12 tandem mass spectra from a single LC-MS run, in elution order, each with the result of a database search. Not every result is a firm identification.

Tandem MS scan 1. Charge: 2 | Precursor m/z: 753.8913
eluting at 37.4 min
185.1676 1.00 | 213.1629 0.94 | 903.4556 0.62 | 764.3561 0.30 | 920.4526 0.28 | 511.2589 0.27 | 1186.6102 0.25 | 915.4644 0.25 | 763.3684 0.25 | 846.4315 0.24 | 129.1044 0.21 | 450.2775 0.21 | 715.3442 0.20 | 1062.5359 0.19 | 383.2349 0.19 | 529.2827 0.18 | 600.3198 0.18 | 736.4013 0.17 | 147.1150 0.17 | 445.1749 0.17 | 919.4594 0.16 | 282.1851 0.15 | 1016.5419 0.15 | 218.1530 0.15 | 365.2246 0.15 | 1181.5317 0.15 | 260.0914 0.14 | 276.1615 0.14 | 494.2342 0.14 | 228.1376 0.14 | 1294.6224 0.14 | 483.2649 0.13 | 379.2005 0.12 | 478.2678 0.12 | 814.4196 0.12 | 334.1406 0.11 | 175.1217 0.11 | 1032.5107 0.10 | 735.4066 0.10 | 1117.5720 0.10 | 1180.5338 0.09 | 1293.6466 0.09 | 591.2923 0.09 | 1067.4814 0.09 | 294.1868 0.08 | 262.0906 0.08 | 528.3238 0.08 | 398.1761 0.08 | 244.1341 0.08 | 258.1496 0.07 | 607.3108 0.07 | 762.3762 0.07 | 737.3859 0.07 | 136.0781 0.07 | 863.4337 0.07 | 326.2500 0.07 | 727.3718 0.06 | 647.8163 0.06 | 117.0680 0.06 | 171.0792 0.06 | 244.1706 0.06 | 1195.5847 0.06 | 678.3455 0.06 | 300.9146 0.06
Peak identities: y1-H2O 129.1044 | y1 147.1150 | a2 185.1676 | b2 213.1629 | y2 218.1530 | b3 326.2500 | y13++ 647.8163 | y8 764.3561 | y9 863.4337 | b9 915.4644 | y10 920.4526 | y11 1067.4814 | y12 1181.5317 | y13 1294.6224
Putative peptide: IVINM[+15.9949]GVGDATSN[+0.9840]AK
How sure: high
Other candidates: none close
Formula: C62H107N17O24S
Explained intensity: 36%

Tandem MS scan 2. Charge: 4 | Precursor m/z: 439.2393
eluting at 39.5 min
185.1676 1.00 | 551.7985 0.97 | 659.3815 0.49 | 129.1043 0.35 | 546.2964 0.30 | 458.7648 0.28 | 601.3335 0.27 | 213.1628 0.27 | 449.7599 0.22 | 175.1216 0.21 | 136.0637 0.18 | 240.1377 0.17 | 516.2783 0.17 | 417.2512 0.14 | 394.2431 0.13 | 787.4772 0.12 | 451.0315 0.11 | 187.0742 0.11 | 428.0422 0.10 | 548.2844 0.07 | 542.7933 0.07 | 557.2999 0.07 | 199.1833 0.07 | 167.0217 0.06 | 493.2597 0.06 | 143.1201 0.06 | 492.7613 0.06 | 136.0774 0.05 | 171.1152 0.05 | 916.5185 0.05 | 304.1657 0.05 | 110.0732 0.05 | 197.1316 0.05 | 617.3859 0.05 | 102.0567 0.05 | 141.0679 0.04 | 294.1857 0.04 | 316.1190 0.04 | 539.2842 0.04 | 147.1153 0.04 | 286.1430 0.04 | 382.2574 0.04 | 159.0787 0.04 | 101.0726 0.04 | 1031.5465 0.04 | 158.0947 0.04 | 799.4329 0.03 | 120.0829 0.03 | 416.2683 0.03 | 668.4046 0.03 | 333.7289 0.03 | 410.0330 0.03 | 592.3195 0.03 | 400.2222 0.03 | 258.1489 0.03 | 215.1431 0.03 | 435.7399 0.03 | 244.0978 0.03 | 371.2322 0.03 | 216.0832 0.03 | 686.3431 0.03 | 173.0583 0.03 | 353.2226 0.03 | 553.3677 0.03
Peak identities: immonium Q 101.0726 | immonium H 110.0732 | y1-NH3 158.0947 | y1 175.1216 | a2 199.1833 | y6++ 400.2222 | y7++ 435.7399 | y8++ 492.7613 | y8++ isotope 493.2597 | y9-NH3++ 548.2844 | y4 553.3677 | y10++ 592.3195 | y5 668.4046 | y6 799.4329
Putative peptide: IIDGATAQNAMN[+0.9840]HIKR
How sure: moderate
Other candidates: none close

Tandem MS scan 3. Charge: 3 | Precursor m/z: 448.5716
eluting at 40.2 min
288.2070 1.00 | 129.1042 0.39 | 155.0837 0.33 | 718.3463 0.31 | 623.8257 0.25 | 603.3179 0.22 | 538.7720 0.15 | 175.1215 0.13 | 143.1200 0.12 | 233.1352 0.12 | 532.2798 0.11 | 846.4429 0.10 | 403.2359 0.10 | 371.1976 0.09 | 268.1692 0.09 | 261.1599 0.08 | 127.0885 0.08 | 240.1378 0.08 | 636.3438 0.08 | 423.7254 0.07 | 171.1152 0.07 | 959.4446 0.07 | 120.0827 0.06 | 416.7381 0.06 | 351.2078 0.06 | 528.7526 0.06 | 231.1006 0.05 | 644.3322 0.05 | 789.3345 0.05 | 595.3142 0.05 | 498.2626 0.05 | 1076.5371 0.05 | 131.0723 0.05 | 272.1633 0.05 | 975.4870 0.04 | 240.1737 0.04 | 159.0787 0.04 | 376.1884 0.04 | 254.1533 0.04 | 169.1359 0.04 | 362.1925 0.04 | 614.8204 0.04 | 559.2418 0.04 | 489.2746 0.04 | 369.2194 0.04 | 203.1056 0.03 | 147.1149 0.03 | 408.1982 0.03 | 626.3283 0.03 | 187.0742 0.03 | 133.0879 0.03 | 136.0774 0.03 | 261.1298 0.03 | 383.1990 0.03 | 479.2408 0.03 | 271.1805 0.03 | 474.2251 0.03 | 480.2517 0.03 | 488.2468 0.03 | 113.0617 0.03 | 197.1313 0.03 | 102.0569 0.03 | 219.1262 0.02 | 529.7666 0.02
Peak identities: immonium E 102.0569 | a2 127.0885 | internal GI-CO 143.1200 | b2 155.0837 | internal DA-CO 159.0787 | internal GI 171.1152 | y1 175.1215 | internal DA 187.0742 | internal TE-CO 203.1056 | internal TE 231.1006 | a3 240.1737 | internal GIT-H2O 254.1533 | b3 268.1692 | y2-NH3 271.1805 | internal GIT 272.1633 | y2 288.2070 | b4-H2O 351.2078 | b7-H2O++ 362.1925 | b4 369.2194 | b7++ 371.1976 | y3 403.2359 | y7++ 423.7254 | internal TEKD 474.2251 | y8-H2O++ 479.2408 | b5-H2O 480.2517 | y8++ 488.2468 | b5 498.2626 | b10++ 528.7526 | y9-H2O++ 529.7666 | y4 532.2798 | y9++ 538.7720 | y10++ 595.3142 | y5 603.3179 | y11-H2O++ 614.8204 | y11++ 623.8257 | y6 718.3463 | y7 846.4429 | y8 975.4870 | y9 1076.5371
Putative peptide: PGITEKDAEDIR
How sure: very high
Other candidates: none close
Formula: C56H94N16O22
Explained intensity: 73%

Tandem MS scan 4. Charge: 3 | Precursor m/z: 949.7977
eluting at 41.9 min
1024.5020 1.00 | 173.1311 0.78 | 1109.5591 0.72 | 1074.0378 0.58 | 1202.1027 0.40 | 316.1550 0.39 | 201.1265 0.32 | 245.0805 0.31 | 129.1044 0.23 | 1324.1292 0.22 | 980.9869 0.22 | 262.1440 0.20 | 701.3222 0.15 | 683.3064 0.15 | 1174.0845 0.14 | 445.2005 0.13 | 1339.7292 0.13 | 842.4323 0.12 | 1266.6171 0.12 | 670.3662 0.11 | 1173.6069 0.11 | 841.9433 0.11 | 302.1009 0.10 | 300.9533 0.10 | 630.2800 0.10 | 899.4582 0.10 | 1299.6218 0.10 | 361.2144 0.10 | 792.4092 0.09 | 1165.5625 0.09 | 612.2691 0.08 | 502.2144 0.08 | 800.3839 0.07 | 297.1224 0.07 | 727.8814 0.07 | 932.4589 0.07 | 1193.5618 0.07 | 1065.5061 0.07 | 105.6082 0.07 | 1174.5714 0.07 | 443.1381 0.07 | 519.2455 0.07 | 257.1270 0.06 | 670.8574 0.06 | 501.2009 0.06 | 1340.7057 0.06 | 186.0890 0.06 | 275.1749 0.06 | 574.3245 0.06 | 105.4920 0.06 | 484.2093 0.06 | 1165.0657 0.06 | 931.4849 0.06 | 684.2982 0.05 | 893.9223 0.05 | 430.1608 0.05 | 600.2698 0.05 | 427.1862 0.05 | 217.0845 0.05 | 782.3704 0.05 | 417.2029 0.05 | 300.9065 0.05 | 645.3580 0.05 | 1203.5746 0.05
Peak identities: nothing assigned
Putative peptide: none found

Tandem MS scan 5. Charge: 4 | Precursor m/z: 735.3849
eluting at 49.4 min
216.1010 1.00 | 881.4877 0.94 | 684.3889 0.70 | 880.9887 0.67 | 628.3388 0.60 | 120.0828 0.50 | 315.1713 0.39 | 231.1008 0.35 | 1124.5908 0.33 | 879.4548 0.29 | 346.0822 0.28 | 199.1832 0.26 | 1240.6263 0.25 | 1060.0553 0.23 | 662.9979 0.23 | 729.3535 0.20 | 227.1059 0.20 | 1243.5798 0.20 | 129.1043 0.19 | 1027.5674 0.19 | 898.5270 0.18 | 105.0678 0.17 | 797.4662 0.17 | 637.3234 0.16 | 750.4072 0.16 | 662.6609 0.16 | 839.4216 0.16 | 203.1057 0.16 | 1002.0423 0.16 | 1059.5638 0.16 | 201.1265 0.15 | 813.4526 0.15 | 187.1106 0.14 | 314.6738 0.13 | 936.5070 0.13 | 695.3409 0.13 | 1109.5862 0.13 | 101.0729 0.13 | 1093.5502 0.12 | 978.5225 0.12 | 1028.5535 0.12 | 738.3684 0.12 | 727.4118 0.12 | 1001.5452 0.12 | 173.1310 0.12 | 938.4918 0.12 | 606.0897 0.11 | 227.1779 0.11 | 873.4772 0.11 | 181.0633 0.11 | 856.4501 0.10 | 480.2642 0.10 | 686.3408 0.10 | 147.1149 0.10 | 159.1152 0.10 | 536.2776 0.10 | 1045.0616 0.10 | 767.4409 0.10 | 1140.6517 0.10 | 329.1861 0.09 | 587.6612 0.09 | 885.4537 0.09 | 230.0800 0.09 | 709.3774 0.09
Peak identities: nothing assigned
Putative peptide: no reliable match

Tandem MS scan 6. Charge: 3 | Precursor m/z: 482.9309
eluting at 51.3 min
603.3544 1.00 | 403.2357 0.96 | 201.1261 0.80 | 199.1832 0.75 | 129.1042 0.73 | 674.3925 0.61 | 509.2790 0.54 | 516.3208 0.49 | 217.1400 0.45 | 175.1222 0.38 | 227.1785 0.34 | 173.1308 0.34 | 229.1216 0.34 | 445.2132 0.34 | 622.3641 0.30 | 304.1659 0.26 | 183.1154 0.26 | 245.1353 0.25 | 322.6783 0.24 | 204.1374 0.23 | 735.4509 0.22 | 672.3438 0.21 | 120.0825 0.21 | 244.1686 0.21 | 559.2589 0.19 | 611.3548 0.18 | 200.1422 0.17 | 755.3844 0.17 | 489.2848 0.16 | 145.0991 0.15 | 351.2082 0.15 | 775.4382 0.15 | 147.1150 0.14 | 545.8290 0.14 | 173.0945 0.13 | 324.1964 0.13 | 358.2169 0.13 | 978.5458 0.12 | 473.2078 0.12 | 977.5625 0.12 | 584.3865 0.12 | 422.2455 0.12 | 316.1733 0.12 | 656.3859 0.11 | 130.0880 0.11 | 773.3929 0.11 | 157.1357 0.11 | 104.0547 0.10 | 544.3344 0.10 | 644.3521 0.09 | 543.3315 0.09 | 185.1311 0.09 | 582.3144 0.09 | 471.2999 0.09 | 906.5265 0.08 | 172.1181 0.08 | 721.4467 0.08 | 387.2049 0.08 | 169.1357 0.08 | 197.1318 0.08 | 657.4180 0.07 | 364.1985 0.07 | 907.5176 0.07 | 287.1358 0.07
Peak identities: immonium F 120.0825 | y1 175.1222 | b2-NH3 183.1154 | b2 200.1422 | y2-NH3 287.1358 | y2 304.1659 | b7++ 387.2049 | y3 403.2357 | b4-NH3 445.2132 | internal FDD[-18.0106]I 473.2078 | y4 516.3208 | b5 559.2589 | y5 603.3544 | a6 644.3521 | y6-H2O 656.3859 | b6 672.3438 | y6 674.3925 | b7-H2O 755.3844 | b7 773.3929 | y7 775.4382
Putative peptide: AKFDD[-18.0106]ITASLVER
How sure: low
Other candidates: AKFD[-18.0106]DITASLVER [low]

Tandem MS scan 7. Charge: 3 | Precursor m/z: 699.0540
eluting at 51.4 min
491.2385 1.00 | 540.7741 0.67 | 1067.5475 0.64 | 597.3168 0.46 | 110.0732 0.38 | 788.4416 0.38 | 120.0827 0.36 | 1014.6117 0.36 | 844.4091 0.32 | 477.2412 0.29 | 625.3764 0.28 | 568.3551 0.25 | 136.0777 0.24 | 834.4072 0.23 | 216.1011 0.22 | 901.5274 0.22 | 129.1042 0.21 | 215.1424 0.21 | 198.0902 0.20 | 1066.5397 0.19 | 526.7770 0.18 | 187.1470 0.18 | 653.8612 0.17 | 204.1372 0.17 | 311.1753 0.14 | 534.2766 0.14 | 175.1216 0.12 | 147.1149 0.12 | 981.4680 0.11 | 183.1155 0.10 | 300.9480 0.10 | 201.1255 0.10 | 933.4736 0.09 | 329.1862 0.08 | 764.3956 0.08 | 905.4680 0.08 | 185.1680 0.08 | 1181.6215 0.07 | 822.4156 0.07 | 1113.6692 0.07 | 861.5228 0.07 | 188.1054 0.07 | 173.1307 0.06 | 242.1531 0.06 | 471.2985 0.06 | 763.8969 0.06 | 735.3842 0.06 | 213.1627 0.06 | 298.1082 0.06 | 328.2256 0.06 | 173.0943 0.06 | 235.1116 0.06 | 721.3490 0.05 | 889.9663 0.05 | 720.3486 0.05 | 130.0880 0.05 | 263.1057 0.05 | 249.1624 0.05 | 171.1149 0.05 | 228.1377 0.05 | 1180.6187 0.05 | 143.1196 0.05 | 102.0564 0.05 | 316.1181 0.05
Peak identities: immonium E 102.0564 | immonium H 110.0732 | y1-H2O 129.1042 | y1-NH3 130.0880 | immonium Y 136.0777 | internal GL-CO 143.1196 | y1 147.1149 | internal GL 171.1149 | internal VL-CO 185.1680 | y2 204.1372 | internal VL 213.1627 | internal GLG 228.1377 | y5 471.2985 | b8++ 491.2385 | b9++ 540.7741 | y6 568.3551 | b10++ 597.3168 | y7 625.3764 | b11++ 653.8612 | b13++ 763.8969 | b13++ isotope 764.3956 | y8 788.4416 | b7 844.4091 | y9 901.5274 | b8 981.4680 | y10 1014.6117
Putative peptide: MRQEALDHVLLYGPPGLGK selected as M+1
How sure: very high
Other candidates: none close
Formula: C94H152N26O26S
Explained intensity: 55%

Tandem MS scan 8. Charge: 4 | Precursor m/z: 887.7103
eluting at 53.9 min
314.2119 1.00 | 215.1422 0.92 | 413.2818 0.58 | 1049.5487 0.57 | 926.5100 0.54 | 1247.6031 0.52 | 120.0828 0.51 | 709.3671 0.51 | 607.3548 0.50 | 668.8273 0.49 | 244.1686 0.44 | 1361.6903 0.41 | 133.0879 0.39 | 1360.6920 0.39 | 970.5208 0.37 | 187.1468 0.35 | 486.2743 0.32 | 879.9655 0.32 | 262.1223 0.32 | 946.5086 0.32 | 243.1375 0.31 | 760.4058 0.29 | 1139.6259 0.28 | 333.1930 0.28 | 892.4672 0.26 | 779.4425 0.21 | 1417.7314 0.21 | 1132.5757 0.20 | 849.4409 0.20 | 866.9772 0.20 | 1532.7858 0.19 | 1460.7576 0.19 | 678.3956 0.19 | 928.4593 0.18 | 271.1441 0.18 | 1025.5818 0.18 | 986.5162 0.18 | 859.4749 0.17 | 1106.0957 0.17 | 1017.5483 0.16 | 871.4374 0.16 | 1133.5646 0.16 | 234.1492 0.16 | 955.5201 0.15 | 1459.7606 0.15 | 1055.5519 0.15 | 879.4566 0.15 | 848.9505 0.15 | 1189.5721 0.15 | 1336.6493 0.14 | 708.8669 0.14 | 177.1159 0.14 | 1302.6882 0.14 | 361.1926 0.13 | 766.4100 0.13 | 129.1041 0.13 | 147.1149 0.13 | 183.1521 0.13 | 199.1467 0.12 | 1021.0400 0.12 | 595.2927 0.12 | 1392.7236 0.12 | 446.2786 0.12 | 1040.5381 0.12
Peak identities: immonium F 120.0828 | y1-H2O 129.1041 | y1 147.1149 | y5 486.2743 | b11++ 595.2927 | b12++ 668.8273 | y18++ 848.9505 | b8 871.4374 | y19++ 892.4672 | b9 928.4593 | y10 955.5201 | y21++ 970.5208 | y22++ 1021.0400 | y23-H2O++ 1040.5381 | y23++ 1049.5487 | y24++ 1106.0957 | b11 1189.5721 | b12 1336.6493
Putative peptide: RNAELSAEGFNFIGTGVSGGEEGALKGPAIMPGGQK selected as M+1
How sure: high
Other candidates: none close
Formula: C153H244N44O51S
Explained intensity: 25%

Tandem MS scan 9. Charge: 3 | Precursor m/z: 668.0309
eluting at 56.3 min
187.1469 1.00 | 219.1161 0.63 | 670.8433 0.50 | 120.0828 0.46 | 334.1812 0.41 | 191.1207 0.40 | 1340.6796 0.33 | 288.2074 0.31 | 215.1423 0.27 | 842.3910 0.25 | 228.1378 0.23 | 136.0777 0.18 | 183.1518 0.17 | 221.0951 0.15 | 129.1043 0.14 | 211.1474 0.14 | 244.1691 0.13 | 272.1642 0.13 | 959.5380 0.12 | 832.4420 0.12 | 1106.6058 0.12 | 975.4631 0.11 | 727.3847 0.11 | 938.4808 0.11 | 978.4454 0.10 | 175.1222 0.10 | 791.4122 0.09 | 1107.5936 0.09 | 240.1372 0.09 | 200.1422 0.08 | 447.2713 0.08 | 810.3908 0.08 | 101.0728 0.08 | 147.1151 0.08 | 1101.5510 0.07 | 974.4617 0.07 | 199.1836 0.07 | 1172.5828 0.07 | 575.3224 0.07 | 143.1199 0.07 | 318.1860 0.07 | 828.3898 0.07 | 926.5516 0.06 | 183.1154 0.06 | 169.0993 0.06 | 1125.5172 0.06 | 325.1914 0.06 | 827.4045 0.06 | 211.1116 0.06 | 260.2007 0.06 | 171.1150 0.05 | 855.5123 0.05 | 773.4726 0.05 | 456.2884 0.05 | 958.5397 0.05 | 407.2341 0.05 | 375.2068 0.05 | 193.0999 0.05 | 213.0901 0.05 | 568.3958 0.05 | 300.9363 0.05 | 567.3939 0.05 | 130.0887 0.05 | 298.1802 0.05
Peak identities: immonium Q 101.0728 | immonium F 120.0828 | immonium Y 136.0777 | y1 175.1222 | a2 187.1469 | b2 215.1423 | internal PAA 240.1372 | a3 244.1691 | b3 272.1642 | internal LGY 334.1812 | y4 447.2713 | y12++ 670.8433 | y13++ 727.3847 | y7 791.4122 | y8 938.4808 | y9 1101.5510 | y10 1172.5828 | y12 1340.6796
Putative peptide: TLGYLLPAAYFSQESGKR selected as M+1
How sure: very high
Other candidates: none close
Formula: C92H141N23O27
Explained intensity: 46%

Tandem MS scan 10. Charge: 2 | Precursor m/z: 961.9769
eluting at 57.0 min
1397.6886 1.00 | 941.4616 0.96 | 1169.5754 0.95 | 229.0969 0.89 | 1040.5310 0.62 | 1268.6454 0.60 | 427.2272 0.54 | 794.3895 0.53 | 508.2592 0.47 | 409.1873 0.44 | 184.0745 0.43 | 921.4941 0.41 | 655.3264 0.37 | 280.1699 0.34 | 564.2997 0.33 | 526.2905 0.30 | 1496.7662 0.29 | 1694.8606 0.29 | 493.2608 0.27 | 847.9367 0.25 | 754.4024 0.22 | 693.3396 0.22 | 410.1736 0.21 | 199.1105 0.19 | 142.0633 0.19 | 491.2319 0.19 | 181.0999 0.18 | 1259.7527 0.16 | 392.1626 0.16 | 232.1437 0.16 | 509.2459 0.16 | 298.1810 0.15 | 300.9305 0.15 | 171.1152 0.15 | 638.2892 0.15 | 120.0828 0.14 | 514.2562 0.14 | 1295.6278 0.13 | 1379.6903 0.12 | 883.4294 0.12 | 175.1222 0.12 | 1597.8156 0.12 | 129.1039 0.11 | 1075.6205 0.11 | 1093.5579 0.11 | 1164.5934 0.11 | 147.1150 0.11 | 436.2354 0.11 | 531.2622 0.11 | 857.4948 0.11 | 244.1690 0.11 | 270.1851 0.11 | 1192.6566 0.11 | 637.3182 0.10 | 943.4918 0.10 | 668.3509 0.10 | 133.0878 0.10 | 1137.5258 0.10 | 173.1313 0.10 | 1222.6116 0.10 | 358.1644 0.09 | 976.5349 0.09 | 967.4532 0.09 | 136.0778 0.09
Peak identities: immonium F 120.0828 | internal PT-CO 171.1152 | y1 175.1222 | internal PT-H2O 181.0999 | internal PT 199.1105 | b2 229.0969 | y2 232.1437 | internal PTV-H2O 280.1699 | internal PTV 298.1810 | internal EVE 358.1644 | b4-H2O 409.1873 | b4-NH3 410.1736 | internal PTVE 427.2272 | y4 436.2354 | y5 493.2608 | b5-H2O 508.2592 | b5-NH3 509.2459 | y6 564.2997 | b6-NH3 638.2892 | y7 693.3396 | y8 794.3895 | y16++ 847.9367 | b8 883.4294 | y9 941.4616 | y10 1040.5310 | y11 1169.5754 | y12 1268.6454 | y13-H2O 1379.6903 | y13 1397.6886 | y14 1496.7662 | y15 1597.8156 | y16 1694.8606
Putative peptide: [+57.0215]-GNPTVEVEVFTEAGGFGR
How sure: moderate
Other candidates: none close

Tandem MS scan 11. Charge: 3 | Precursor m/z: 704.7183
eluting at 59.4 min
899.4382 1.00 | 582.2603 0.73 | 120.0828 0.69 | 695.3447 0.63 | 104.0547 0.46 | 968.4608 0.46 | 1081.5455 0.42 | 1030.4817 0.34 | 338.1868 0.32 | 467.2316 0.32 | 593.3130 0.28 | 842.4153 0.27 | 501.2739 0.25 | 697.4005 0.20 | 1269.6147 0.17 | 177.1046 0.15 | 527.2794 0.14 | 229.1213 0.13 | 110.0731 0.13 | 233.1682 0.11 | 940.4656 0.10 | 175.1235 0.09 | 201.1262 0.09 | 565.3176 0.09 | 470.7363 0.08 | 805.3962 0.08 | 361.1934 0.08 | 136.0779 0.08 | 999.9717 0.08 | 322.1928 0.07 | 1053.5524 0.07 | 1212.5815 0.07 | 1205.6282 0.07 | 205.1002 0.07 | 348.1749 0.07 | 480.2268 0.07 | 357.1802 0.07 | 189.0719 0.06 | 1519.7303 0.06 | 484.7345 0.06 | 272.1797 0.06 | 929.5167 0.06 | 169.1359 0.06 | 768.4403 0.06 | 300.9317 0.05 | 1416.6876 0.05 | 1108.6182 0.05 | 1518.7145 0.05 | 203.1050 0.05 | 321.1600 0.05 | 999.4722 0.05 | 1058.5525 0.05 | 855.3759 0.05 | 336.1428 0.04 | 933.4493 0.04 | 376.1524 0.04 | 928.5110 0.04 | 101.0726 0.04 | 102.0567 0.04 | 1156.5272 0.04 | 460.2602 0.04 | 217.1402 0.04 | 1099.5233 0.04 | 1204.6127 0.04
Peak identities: immonium E 102.0567 | immonium F 120.0828 | y2-NH3 201.1262 | b3 361.1934 | b4 460.2602 | y5 501.2739 | y7 697.4005 | y8 768.4403
Putative peptide: VFNVLGENIDLEAPVPADAK selected as M+1
How sure: moderate
Other candidates: none close

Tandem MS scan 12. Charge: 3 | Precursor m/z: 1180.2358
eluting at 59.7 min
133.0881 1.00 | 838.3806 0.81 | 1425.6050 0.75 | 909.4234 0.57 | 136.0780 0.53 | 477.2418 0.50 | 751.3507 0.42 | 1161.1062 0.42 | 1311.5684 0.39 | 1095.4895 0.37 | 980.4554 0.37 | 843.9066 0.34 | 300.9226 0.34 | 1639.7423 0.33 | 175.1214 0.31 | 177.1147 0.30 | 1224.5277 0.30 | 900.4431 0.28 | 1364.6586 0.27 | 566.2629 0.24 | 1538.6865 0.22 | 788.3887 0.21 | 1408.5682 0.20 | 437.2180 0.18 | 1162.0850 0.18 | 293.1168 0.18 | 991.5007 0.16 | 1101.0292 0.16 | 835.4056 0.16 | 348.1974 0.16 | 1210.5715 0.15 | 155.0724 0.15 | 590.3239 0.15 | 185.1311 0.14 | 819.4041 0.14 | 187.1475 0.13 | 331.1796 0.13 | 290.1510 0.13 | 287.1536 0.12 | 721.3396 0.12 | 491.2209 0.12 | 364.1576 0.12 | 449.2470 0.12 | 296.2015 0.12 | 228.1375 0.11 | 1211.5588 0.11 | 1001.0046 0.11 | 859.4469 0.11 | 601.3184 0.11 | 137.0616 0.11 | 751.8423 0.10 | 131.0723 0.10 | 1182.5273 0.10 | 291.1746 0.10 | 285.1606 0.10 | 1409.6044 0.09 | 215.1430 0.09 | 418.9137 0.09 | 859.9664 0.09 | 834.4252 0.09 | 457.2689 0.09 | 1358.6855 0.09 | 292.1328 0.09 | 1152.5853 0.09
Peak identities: immonium Y 136.0780 | y2-NH3++ 137.0616 | y1 175.1214 | b2 185.1311 | internal TI-CO 187.1475 | internal TI 215.1430 | internal IN 228.1375 | y2 290.1510 | internal YE 293.1168 | b3 348.1974 | internal AYE 364.1576 | y3 437.2180 | a4 449.2470 | b4 477.2418 | y4 566.2629 | b5 590.3239 | y6 751.3507 | b7 819.4041 | b14-H2O++ 835.4056 | y7 838.3806 | y8 909.4234 | y9 980.4554 | b17++ 1001.0046 | y10 1095.4895 | y11 1224.5277 | y12 1311.5684 | y13-NH3 1408.5682 | y13 1425.6050 | y14 1538.6865 | y15 1639.7423
Putative peptide: LAYEINDFKDGFYQ[-17.0265]LVTINSEDAASGQEFDR
How sure: low
Other candidates: LAYEIN[-17.0265]DFKDGFYQLVTINSEDAASGQEFDR [very low]

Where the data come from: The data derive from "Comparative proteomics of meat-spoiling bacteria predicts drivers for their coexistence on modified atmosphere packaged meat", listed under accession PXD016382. Experimental condition: material: bacterial cells; medium: meat simulation medium; time: exponential growth phase. Proteolysis: trypsin. Instrument used: Q Exactive HF-X. Fragmentation used: HCD.